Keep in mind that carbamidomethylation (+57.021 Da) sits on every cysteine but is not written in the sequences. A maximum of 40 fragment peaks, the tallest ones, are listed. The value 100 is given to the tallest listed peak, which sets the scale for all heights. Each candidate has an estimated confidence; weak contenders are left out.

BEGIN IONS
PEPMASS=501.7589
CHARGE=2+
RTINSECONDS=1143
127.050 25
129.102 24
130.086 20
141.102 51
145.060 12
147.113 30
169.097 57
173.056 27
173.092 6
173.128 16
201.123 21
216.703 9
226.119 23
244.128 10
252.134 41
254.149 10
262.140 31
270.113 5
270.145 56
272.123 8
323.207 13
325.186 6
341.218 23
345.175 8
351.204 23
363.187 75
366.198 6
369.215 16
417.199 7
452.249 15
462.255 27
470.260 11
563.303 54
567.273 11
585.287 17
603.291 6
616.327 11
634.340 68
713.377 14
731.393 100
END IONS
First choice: GDVPATVTDK (near certain, 99%)
Mods: none | Molecular formula: C42H71N11O17 | Calculated monoisotopic mass: 1001.5029 Da | Precursor mass error: +0.3 ppm | Explained intensity: 83% | Bonds covered: 8 of 9 | Source protein: Calponin-homology (CH) domain-containing protein (PROFUN_04164, A0A2P6NVT1) | Location: 293-302 | Species: Planoprotostelium fungivorum | Order not shown by the fragments: G1-D2
Marked peaks: 129.102 -> y_1-H2O | 130.086 -> y_1-NH3 | 141.102 -> int(PA-CO) | 145.060 -> a_2 | 147.113 -> y_1 | 169.097 -> int(PA) | 173.056 -> b_2 | 173.092 -> int(AT) | 173.128 -> int(TV-CO) | 201.123 -> int(TV) | 244.128 -> a_3 | 252.134 -> int(PAT-H2O) | 262.140 -> y_2 | 270.145 -> int(PAT) | 272.123 -> b_3 | 345.175 -> y_3-H2O | 363.187 -> y_3 | 366.198 -> y_7++ | 369.215 -> int(VPAT) | 417.199 -> int(TVTD) | 462.255 -> y_4 | 470.260 -> int(PATVT) | 563.303 -> y_5 | 585.287 -> int(PATVTD) | 616.327 -> y_6-H2O | 634.340 -> y_6 | 713.377 -> y_7-H2O | 731.393 -> y_7

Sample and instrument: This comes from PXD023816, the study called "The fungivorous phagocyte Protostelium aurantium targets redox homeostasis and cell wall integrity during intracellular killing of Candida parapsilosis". The study covers Lodderomyces parapsilosis and Planoprotostelium fungivorum. Protease for the digest: trypsin. The mass spectrometer was Q Exactive HF.